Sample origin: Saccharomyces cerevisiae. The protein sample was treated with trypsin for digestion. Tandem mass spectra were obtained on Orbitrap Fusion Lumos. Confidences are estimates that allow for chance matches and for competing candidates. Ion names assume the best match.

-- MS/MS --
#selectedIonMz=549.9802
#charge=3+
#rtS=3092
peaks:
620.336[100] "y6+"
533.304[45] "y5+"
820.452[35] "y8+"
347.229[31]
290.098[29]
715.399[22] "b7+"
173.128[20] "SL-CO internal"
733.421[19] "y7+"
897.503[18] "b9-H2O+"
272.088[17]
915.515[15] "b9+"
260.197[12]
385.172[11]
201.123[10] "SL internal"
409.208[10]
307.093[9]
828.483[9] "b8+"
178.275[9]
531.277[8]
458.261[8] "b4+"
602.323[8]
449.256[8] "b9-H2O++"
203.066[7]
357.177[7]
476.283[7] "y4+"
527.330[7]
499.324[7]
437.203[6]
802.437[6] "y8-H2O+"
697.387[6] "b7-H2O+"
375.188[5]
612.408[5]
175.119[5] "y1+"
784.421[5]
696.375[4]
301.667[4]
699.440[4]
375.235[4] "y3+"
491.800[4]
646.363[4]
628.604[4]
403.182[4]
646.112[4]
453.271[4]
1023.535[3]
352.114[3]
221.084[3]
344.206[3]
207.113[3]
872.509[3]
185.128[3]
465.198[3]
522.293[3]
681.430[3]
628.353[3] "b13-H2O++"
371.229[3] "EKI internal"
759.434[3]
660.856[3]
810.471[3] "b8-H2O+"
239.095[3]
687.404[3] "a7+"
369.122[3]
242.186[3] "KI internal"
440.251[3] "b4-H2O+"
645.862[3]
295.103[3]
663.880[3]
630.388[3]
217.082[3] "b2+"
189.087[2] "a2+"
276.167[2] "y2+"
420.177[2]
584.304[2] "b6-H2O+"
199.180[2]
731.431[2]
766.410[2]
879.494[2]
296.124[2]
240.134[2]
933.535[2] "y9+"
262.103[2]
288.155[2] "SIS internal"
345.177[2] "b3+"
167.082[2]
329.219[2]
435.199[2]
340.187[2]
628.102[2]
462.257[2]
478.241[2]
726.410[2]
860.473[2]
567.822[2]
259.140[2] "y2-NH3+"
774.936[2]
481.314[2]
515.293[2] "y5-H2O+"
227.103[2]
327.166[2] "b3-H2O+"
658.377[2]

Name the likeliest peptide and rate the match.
{"SEKIGSLLSISGTVTR": 0.99}

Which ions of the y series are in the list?
y1, y2, y3, y4, y5, y6, y7, y8 and y9.

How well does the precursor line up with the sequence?
By calculation the m/z is 549.9807, which means an error of -0.9 ppm.

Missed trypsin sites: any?
Number missed: 1, directly after K3.

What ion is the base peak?
At m/z 620.336: y6+, corresponding to the last 6 residues (SGTVTR), charge 1+.